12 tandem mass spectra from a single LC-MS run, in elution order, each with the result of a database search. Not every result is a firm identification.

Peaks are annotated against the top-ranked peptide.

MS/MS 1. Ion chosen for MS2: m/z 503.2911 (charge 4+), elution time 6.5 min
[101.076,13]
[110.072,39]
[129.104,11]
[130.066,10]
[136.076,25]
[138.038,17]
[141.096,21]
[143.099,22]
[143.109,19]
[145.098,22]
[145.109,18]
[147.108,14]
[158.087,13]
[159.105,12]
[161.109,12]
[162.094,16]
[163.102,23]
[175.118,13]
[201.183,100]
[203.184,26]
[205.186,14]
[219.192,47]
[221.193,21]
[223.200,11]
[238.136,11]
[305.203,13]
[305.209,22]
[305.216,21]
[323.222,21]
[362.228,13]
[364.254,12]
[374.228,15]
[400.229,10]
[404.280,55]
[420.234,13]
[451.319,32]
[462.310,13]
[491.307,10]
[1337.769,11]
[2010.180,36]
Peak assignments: no ion series assigned
Matches: not identified

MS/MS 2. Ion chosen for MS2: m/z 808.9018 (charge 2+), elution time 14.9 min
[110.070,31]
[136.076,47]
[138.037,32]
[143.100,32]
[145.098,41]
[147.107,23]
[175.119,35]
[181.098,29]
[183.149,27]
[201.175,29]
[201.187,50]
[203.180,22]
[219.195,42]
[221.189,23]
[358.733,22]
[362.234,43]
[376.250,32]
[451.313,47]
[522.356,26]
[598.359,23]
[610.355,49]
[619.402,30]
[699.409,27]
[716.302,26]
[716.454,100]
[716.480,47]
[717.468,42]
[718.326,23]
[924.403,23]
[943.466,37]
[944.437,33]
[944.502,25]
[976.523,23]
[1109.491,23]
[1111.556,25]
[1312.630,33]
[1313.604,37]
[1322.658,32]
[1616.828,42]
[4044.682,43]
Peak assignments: y1 +R (175.12)
Matches:
1. [iTRAQ8plex]-SDTAMTGEMTLR: low, 60%

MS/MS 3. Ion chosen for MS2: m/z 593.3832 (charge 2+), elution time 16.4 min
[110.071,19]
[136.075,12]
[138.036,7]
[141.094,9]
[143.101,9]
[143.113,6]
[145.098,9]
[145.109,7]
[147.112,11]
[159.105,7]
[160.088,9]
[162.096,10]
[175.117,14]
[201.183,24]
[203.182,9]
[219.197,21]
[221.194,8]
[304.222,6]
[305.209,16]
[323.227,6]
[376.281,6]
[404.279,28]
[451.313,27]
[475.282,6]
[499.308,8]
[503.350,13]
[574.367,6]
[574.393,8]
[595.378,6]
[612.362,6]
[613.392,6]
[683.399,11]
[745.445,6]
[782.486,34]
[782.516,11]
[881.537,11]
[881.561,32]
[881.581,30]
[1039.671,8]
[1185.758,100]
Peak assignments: y1 +R (175.12), y5 (499.31), y8 +VAI (782.49), b1 +[iTRAQ8plex]-V (404.28), b2 +V (503.35), b3 +A (574.39), a1 (376.28), prec (1185.76), intact tag (305.21)
Matches:
1. [iTRAQ8plex]-VVAIGPGIR: moderate, 65%

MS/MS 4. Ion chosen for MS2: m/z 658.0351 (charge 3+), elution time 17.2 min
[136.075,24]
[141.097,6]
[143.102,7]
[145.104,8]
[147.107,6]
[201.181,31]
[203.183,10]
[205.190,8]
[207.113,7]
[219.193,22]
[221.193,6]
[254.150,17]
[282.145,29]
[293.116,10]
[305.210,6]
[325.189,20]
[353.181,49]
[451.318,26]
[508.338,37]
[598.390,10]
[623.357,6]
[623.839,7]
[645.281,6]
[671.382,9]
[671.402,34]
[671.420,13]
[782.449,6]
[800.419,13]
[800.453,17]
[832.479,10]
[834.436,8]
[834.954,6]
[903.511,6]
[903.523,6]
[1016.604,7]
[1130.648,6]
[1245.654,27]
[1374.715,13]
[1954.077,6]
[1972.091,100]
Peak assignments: y1 +K[iTRAQ8plex] (451.32), y2 +F (598.39), b4 (832.48), b5 +A (903.52), b6 +I (1016.60), b7 +N (1130.65), b8 +D (1245.65), b9 +E (1374.72), prec (1972.09), intact tag (305.21)
Matches:
1. [iTRAQ8plex]-ERLEAINDEFK[iTRAQ8plex]: very high, 99%
Formula: C73[13C]14H142N22[15N]2O27
Monoisotopic mass: 1971.0887 Da
Bond coverage: 7 of 10

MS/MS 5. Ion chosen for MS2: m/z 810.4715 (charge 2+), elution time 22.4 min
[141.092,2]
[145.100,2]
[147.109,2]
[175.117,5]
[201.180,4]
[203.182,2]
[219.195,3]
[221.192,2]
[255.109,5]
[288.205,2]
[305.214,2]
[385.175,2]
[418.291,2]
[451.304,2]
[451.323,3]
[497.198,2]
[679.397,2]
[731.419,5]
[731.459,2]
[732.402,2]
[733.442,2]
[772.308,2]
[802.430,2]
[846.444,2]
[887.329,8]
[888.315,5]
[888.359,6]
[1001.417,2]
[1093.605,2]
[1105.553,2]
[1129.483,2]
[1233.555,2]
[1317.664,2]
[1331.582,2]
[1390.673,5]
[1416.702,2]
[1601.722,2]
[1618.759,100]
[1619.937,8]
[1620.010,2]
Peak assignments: y1 +K[iTRAQ8plex] (451.32), b1 +[iTRAQ8plex]-L (418.29), b3 +FN (679.40), prec (1619.94), intact tag (305.21)
Matches:
1. [iTRAQ8plex]-LFNAAYNAK[iTRAQ8plex]: low, 55%
2. [iTRAQ8plex]-IVVDSGITDQLR: very low, 5%
Different peptides fit this precursor.

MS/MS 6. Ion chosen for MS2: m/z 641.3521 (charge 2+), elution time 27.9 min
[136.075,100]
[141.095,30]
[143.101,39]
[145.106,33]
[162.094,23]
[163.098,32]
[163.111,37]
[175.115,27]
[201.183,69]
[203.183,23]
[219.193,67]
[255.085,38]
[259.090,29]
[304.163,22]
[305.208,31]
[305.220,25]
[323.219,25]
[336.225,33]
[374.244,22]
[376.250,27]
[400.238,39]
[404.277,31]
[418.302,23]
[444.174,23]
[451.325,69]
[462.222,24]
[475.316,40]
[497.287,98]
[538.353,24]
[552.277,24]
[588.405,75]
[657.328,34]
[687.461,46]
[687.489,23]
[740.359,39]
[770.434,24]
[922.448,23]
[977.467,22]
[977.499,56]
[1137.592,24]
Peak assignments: b1 +[iTRAQ8plex]-A (376.25)
Matches:
1. [iTRAQ8plex]-AMLENIMR: low, 50%
2. [iTRAQ8plex]-AASGSAGGLMR: very low, 10%
Different peptides fit this precursor.

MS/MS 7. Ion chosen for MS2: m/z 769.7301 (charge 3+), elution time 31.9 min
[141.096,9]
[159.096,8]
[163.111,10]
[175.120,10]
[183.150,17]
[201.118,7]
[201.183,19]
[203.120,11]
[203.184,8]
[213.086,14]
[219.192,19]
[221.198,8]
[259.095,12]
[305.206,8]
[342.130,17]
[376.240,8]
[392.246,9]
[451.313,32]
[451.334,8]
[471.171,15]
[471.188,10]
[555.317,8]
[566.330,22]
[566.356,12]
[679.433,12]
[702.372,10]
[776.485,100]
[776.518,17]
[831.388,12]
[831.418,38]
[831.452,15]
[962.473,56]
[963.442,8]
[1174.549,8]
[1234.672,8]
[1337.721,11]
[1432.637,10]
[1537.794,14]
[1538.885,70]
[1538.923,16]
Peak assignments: y1 +K[iTRAQ8plex] (451.31), y2 +D (566.36), y3 +L (679.43), y4 +P (776.49), b1 +[iTRAQ8plex]-S (392.25), b2 +Y (555.32), b3 +F (702.37), b4 +E (831.42), b5 +M (962.47), b7 +PD (1174.55), b9 +EE (1432.64), internal-EE (259.10), internal-PDE (342.13)
Matches:
1. [iTRAQ8plex]-SYFEMPDEEVPLDK[iTRAQ8plex]: very high, 99%
Formula: C90[13C]14H159N21[15N]2O33S
Monoisotopic mass: 2306.1602 Da
Bond coverage: 11 of 13
Taxon: Arachis hypogaea

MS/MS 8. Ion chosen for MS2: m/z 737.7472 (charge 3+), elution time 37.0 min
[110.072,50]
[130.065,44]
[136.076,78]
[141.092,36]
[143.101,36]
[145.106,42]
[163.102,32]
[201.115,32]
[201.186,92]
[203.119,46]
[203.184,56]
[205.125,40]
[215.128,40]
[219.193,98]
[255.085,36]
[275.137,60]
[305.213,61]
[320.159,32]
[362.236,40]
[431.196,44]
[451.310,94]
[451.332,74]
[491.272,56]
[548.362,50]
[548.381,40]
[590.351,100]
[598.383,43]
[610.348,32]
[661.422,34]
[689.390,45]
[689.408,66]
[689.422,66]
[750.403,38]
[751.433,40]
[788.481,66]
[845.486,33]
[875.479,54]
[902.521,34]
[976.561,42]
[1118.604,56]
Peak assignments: y1 +K[iTRAQ8plex] (451.31), y2 +F (598.38), y5 +GGY (875.48), b1 +[iTRAQ8plex]-G (362.24), b2 +E (491.27), b3 +V (590.35), b4 +V (689.41), b5 +V (788.48), b6 +G (845.49), b7 +G (902.52), b9-H2O (1118.60), Y immonium (136.08), intact tag (305.21)
Matches:
1. [iTRAQ8plex]-GEVVVGGFSVTGGYFK[iTRAQ8plex]: very high, 99%
Formula: C89[13C]14H159N23[15N]2O28
Monoisotopic mass: 2210.2197 Da
Bond coverage: 10 of 15

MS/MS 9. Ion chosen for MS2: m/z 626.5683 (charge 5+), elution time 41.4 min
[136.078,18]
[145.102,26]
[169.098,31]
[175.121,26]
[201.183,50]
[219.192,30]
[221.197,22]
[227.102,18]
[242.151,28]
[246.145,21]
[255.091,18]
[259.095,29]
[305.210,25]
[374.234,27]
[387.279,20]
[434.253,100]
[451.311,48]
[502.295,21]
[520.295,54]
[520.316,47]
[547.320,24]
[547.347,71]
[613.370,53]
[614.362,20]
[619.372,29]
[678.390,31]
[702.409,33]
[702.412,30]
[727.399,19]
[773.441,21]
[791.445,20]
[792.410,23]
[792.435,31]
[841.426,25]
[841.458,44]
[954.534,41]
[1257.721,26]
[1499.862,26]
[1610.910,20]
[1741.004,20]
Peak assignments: y1 +K[iTRAQ8plex] (451.31), y7 (1499.86), y9 +IQ (1741.00), b2 +[iTRAQ8plex]-SQ (520.30), b3 +V (619.37), b5 +TA (791.45), y8-NH3 (1610.91), y11-NH3++ (954.53), b2-H2O (502.30), b4-H2O (702.41), b5-H2O (773.44), b11-H2O (1257.72), intact tag (305.21)
Matches:
1. [iTRAQ8plex]-SQVTAATGAIALIQLQEDMK[iTRAQ8plex]K[iTRAQ8plex]: high, 90%
Formula: C116[13C]21H238N35[15N]3O41S
Monoisotopic mass: 3127.8043 Da
Bond coverage: 6 of 20

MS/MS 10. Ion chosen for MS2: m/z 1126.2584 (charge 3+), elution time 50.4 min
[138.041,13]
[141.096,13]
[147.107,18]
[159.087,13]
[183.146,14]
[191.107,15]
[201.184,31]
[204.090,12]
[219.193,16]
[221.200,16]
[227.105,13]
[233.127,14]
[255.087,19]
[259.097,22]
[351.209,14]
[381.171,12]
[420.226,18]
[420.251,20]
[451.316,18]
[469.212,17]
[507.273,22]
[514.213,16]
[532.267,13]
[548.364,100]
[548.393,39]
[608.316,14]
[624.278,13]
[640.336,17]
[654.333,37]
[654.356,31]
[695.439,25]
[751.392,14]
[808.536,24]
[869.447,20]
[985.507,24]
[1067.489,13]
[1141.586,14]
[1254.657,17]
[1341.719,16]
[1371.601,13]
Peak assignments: y1 +K[iTRAQ8plex] (451.32), y2 +P (548.36), y3 +F (695.44), y4 +L (808.54), b2 +[iTRAQ8plex]-DS (507.27), b3 +F (654.33), b4 +P (751.39), b6 +FS (985.51), b8 +VG (1141.59), b9 +L (1254.66), b10 +S (1341.72)
Matches:
1. [iTRAQ8plex]-DSFPFSVGLSSDEGPISAGSNNVLFPK[iTRAQ8plex]: high, 90%
Formula: C138[13C]14H234N36[15N]2O48
Monoisotopic mass: 3375.7448 Da
Bond coverage: 11 of 26

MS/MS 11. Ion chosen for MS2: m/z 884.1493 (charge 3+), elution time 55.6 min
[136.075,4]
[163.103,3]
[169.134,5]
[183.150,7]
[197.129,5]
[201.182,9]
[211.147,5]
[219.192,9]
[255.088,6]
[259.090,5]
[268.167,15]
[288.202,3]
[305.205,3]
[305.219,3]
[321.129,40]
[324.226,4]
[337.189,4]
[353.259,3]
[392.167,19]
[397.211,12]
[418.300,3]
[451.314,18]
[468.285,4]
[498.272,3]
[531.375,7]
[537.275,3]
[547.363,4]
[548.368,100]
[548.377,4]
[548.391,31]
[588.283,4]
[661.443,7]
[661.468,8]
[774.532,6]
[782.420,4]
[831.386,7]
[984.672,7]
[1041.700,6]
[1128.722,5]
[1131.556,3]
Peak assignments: y1 +K[iTRAQ8plex] (451.31), y2 +P (548.37), y3 +I (661.44), y4 +L (774.53), y6 +PI (984.67), y7 +G (1041.70), y8 +S (1128.72), b2 +[Acetyl]-MF (321.13), b3 +A (392.17), b5 +PV (588.28), internal-PV-CO (169.13), internal-PV (197.13), internal-PIL (324.23)
Matches:
1. [Acetyl]-MFAPVAETGFEGSGVSGPILIPK[iTRAQ8plex]: high, 90%
Formula: C115[13C]7H192N27[15N]O35S
Monoisotopic mass: 2649.4031 Da
Bond coverage: 10 of 22

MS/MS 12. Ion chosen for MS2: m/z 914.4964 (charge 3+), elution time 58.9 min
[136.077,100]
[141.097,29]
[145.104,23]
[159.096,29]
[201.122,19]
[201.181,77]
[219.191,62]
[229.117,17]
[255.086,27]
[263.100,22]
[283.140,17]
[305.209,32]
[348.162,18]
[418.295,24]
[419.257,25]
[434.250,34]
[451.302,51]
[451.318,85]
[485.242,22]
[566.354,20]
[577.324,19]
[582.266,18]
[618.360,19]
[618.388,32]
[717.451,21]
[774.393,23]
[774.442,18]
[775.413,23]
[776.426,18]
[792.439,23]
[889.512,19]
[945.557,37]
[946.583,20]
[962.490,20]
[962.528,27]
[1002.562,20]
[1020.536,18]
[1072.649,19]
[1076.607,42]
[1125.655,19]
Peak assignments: y1 +K[iTRAQ8plex] (451.32), y2 +D (566.35), y7 (1125.66), b1 +[iTRAQ8plex]-L (418.30), b3 +AE (618.39), b4 +V (717.45), b6 +LD (945.56), b7 +M (1076.61), Y immonium (136.08)
Matches:
1. [iTRAQ8plex]-LAEVLDMYYVDPYSLVDK[iTRAQ8plex]: high, 90%
Formula: C113[13C]14H197N25[15N]2O37S
Monoisotopic mass: 2740.4495 Da
Bond coverage: 8 of 17

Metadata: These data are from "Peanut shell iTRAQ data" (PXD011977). organism=Arachis hypogaea. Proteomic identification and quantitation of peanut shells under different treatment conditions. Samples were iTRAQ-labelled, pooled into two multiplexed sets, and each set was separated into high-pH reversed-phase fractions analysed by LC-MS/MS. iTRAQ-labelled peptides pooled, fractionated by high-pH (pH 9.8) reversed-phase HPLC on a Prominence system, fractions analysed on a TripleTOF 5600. Sample conditions: run type: fraction series; material: shell; extract: high-pH reversed-phase peptide fraction; itraq channels: mixed treatment conditions. Peptides were produced with trypsin as the protease. Instrument for these spectra: TripleTOF 5600.